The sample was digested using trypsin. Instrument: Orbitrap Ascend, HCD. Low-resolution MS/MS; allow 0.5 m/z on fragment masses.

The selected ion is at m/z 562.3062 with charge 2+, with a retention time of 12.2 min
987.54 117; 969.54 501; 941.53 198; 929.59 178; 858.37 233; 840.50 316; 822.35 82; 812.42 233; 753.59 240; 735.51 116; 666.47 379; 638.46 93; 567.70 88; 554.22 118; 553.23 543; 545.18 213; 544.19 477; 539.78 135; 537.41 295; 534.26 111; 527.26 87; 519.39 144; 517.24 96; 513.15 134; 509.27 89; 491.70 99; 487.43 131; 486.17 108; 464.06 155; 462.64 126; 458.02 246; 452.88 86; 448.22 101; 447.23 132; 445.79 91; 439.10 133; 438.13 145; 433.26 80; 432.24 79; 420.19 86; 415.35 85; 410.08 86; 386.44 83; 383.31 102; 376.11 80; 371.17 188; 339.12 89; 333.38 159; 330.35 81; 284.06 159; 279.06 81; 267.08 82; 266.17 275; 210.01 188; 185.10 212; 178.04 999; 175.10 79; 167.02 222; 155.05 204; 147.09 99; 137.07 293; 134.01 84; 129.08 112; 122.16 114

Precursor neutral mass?
1122.598 Da, found by subtracting 1.00728 from the m/z and multiplying the difference by 2.

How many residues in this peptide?
Peptide length = 10 residues.

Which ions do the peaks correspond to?
- 155.05: y1 +K[Label:13C(6)15N(2)]
- 284.06: y2 +E
- 371.17: y3 +S
- 339.12: b3 +R[Label:13C(6)15N(4)]AT
- 438.13: b4 +V
- 537.41: b5 +V
- 666.47: b6 +E
- 753.59: b7 +S
- 840.50: b8 +S
- 969.54: b9 +E
- 137.07: y1-H2O
- 266.17: y2-H2O
- 420.19: b4-H2O
- 519.39: b5-H2O
- 735.51: b7-H2O
- 822.35: b8-H2O
- 553.23: p-H2O 2+

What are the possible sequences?
R[Label:13C(6)15N(4)]ATVVESSEK[Label:13C(6)15N(2)]
Estimated confidence: confident
Competing matches: n/a

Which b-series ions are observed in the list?
b3, b4, b5, b6, b7, b8 and b9.